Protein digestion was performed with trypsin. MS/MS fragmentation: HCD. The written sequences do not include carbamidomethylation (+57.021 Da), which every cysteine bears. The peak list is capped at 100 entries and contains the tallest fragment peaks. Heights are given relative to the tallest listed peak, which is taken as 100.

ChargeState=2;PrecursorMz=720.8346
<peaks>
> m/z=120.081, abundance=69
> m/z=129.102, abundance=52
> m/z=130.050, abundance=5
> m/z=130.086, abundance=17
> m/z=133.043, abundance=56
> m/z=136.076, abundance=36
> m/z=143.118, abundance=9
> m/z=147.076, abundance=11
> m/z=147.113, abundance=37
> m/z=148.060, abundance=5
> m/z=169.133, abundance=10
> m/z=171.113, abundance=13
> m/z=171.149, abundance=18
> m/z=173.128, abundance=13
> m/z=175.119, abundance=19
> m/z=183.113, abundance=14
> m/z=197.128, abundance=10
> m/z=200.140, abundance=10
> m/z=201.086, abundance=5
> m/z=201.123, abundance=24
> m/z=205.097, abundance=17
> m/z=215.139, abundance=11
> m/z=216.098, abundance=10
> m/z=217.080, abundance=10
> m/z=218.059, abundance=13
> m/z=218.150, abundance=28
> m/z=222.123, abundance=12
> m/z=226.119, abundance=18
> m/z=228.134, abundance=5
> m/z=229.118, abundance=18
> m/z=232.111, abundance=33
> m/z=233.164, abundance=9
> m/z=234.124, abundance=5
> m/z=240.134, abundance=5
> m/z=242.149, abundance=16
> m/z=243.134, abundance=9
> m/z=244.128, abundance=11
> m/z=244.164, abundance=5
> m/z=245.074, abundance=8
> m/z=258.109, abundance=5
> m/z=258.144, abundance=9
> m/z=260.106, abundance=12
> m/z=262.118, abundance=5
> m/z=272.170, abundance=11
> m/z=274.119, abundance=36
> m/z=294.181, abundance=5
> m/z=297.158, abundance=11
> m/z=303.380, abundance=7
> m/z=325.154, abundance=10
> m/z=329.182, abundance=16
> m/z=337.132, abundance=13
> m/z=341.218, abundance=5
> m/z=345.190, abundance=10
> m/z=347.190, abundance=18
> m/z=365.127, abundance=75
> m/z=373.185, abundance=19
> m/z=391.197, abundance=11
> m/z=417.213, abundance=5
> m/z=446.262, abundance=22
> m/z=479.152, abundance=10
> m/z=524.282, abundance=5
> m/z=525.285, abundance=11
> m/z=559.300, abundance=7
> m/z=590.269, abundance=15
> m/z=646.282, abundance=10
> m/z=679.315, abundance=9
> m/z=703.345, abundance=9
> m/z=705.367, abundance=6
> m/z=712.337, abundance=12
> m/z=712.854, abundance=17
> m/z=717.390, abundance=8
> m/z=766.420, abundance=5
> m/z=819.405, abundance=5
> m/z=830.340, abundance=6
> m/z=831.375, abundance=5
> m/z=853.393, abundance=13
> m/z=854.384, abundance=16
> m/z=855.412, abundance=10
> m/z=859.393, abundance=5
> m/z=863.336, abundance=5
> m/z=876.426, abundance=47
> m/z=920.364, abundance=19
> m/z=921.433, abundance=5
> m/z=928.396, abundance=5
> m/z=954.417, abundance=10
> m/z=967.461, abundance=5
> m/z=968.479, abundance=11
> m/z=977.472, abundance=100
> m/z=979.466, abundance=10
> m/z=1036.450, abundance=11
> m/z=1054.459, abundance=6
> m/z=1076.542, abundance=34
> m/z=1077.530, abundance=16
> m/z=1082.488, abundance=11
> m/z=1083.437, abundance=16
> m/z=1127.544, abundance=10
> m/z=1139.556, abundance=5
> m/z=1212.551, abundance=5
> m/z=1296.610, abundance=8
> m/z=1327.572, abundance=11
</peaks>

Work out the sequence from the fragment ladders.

The precursor ion at m/z 720.8346 carries charge 2+, so its neutral mass is 1439.655 Da.

For the y series, read from the C-terminus and start from water plus a proton (19.018):
y1 147.113: +128.095 = K
y2 218.150: +71.037 = A
y3 347.190: +129.040 = E
y4 446.262: +99.072 = V
y6 705.367: +259.105 = tentatively C(+57.02) + V, or M + Q, order unknown
y7 819.405: +114.038 = N
y8 876.426: +57.021 = G
y9 977.472: +101.046 = T
y10 1076.542: +99.070 = V
Remainder from the last y ion to MH+: 364.12 = a gap, not read here

b ions read from the N-terminal end; the starting point is a proton (1.007):
b2 205.097: +204.090 = tentatively F + G, order unknown
b3 365.127: +160.030 = C(+57.02)

These steps get as far as (204.090 Da)CVTGN(259.105 Da)VEAK, leaving the gaps open.

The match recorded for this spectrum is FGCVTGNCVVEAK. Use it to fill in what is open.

FG weighs 204.090, for the gap of 204.090.
C(cam)V weighs 259.099, for the gap of 259.105.
Total: 1439.654 Da calculated, 1439.655 Da from the precursor.

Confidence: 99%
Annotation: Imm-F 120.081; y1-H2O 129.102; y1-NH3 130.086; Imm-C(cam) 133.043; y1 147.113; y2-H2O 200.140; y2-NH3 201.123; b2 205.097; y2 218.150; internal VTG-H2O 240.134; internal VTG 258.144; y3-H2O 329.182; a3 337.132; y3 347.190; b3 365.127; y4 446.262; y6 705.367; y7 819.405; y8-NH3 859.393; y8 876.426; y9 977.472; y10 1076.542